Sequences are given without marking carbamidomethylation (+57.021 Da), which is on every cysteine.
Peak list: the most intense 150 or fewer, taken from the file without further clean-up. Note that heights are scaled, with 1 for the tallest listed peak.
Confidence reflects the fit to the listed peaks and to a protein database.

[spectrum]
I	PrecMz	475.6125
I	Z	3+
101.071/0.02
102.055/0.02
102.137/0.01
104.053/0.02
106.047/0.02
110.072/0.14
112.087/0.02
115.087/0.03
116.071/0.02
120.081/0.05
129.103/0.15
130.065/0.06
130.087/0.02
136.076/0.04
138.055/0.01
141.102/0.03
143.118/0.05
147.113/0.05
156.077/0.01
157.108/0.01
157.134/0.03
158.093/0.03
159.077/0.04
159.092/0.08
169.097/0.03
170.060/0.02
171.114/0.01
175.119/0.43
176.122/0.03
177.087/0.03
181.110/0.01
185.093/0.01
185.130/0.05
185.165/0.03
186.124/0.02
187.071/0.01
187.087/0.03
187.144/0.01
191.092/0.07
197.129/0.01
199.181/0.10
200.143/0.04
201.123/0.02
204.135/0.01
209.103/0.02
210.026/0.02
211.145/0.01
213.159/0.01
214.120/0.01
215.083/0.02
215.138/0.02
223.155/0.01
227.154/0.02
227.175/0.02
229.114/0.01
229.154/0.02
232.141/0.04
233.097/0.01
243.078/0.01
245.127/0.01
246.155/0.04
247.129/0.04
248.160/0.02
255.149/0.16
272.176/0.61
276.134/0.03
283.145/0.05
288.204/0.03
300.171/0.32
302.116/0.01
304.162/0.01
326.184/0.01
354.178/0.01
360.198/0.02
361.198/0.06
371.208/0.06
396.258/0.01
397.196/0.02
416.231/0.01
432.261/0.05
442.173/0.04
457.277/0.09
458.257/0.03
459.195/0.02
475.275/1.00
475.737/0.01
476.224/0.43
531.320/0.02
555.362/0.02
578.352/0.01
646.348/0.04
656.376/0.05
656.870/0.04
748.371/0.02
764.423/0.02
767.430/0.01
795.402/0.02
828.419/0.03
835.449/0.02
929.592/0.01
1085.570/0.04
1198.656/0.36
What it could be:
* IILTRPAVEAGER | 0.95
Formula: C62H109N19O19
Error: +0.7 ppm
Share of listed intensity explained: 19%
Cleavages seen: 6 of 12
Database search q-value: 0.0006
From protein: PhoH-like protein (ybeZ2, A0ABY3Z6W7)
Location: 173-185
Species: Streptomyces rimosus
Interpreted peaks: 102.055 immonium E | 112.087 immonium R-NH3 | 157.108 y1-H2O | 158.093 y1-NH3 | 175.119 y1 | 176.122 y1 isotope | 199.181 a2 | 227.175 b2 | 304.162 y2 | 656.376 y12++ | 828.419 y8 | 1085.570 y10 | 1198.656 y11

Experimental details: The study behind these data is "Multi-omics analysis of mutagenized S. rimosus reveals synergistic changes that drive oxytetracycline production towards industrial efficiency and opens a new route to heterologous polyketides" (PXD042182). Taxonomy: Streptomyces rimosus subsp. rimosus. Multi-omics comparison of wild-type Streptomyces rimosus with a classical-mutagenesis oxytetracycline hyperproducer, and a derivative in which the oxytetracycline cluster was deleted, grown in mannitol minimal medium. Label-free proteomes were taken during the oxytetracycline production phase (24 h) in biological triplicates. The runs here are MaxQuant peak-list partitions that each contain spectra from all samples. Glass-bead lysis in ammonium bicarbonate, trifluoroethanol, DTT/iodoacetamide, trypsin digestion, SepPak cleanup; nanoLC C18 67 min gradient on Q Exactive Plus, data-dependent top 10 HCD; MaxQuant label-free quantification. Sample conditions: material: cells. enzyme=trypsin. Fragment m/z values are singly charged equivalents where a charge could be assigned, and as recorded otherwise.